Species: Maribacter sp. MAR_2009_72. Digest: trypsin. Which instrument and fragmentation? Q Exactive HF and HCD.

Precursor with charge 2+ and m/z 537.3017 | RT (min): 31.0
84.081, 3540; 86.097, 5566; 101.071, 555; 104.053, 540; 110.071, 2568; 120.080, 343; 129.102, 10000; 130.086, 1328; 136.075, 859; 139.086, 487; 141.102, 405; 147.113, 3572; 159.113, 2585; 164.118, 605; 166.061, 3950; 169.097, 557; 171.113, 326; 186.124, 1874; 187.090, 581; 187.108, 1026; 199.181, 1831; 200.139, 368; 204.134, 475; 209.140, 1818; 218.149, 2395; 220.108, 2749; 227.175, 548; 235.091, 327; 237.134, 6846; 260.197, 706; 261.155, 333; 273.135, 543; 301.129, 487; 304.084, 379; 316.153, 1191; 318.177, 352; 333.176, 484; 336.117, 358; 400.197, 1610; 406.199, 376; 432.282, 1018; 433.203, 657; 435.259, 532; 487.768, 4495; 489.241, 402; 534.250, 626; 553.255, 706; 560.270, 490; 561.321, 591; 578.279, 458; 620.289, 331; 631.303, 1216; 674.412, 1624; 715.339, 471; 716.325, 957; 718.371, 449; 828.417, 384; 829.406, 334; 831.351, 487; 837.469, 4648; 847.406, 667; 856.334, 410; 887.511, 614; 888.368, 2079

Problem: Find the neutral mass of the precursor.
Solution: The neutral mass is 1072.589 Da, from (m/z − 1.00728) × 2.

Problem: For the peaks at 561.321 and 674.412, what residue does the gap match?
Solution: Spacing 113.091 -> leucine or isoleucine (L/I), residue mass 113.084.

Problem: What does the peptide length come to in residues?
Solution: Number of residues: 9.

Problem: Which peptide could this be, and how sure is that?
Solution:
* VHYLETALK (0.99)

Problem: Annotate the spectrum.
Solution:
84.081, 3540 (imm(K-NH3)); 86.097, 5566 (imm(L/I)); 101.071, 555 (?); 104.053, 540 (?); 110.071, 2568 (imm(H)); 120.080, 343 (?); 129.102, 10000 (y1-H2O); 130.086, 1328 (y1-NH3); 136.075, 859 (imm(Y)); 139.086, 487 (?); 141.102, 405 (?); 147.113, 3572 (y1); 159.113, 2585 (?); 164.118, 605 (?); 166.061, 3950 (?); 169.097, 557 (?); 171.113, 326 (?); 186.124, 1874 (?); 187.090, 581 (?); 187.108, 1026 (?); 199.181, 1831 (?); 200.139, 368 (?); 204.134, 475 (?); 209.140, 1818 (a2); 218.149, 2395 (?); 220.108, 2749 (?); 227.175, 548 (?); 235.091, 327 (?); 237.134, 6846 (b2); 260.197, 706 (y2); 261.155, 333 (?); 273.135, 543 (int. HY-CO); 301.129, 487 (int. HY); 304.084, 379 (?); 316.153, 1191 (?); 318.177, 352 (?); 333.176, 484 (?); 336.117, 358 (?); 400.197, 1610 (b3); 406.199, 376 (int. YLE); 432.282, 1018 (y4); 433.203, 657 (?); 435.259, 532 (?); 487.768, 4495 (y8++); 489.241, 402 (?); 534.250, 626 (?); 553.255, 706 (?); 560.270, 490 (?); 561.321, 591 (y5); 578.279, 458 (?); 620.289, 331 (?); 631.303, 1216 (?); 674.412, 1624 (y6); 715.339, 471 (?); 716.325, 957 (?); 718.371, 449 (?); 828.417, 384 (?); 829.406, 334 (?); 831.351, 487 (?); 837.469, 4648 (y7); 847.406, 667 (?); 856.334, 410 (?); 887.511, 614 (?); 888.368, 2079 (?)

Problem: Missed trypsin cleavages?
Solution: It has none.

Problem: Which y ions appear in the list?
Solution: y1, y2, y4, y5, y6, y7 and y8.

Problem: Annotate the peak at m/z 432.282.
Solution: m/z 432.282: y4, the last 4 residues (TALK), charge 1+.